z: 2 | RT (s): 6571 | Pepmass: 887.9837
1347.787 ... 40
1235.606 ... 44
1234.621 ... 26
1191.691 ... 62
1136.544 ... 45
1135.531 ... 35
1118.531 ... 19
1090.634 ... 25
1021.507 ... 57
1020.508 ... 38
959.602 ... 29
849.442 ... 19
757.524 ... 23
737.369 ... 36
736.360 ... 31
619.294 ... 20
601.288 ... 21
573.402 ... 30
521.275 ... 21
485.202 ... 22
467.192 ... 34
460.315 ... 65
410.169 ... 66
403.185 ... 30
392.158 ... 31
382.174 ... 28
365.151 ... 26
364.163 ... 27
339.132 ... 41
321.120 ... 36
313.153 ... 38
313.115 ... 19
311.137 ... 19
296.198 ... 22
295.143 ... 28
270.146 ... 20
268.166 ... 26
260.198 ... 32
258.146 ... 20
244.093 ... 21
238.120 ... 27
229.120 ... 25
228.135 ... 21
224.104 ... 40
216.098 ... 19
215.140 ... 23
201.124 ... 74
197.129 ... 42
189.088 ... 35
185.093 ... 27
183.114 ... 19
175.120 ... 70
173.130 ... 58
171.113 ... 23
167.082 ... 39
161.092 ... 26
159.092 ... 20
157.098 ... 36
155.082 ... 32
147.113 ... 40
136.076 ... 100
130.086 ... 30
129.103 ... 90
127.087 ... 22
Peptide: DGPSAGVTMAMALISLLK
Assignment confidence: 99%
Calculated mass: 1773.9369 Da
Precursor mass error: +9.0 ppm
Backbone bonds with an ion: 10 of 17
Residues the ladder does not order: D1-A5, A10-M11, A12-L13, S15-L16
Labelled peaks: 147.113 y1+, 260.198 y2+, 460.315 y4+, 573.402 y5+, 757.524 y7+, 959.602 y9+, 1090.634 y10+, 1191.691 y11+, 1347.787 y13+, 485.202 b6+, 129.103 y1-H2O+, 130.086 y1-NH3+, 339.132 b4-H2O+, 410.169 b5-H2O+, 467.192 b6-H2O+, 216.098 int(SAG), 228.135 int(AGV), 258.146 int(GVT), 313.153 int(GPSA)
Likely also present: TSVDINDFFAITVVDGNLNTSSTAR, charge 3, m/z 886.45; its peaks: 175.120 y1+, 189.088 b2+, 403.185 b4+, 521.275 y5+, 736.360 y7+, 849.442 y8+, 1020.508 y10+

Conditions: The study covers Candidatus Kuenenia stuttgartensis and Candidatus Brocadia sapporoensis. Sample details: material: enrichment culture biomass. The protease used was trypsin. Fragmentation by HCD; spectra measured on Q Exactive.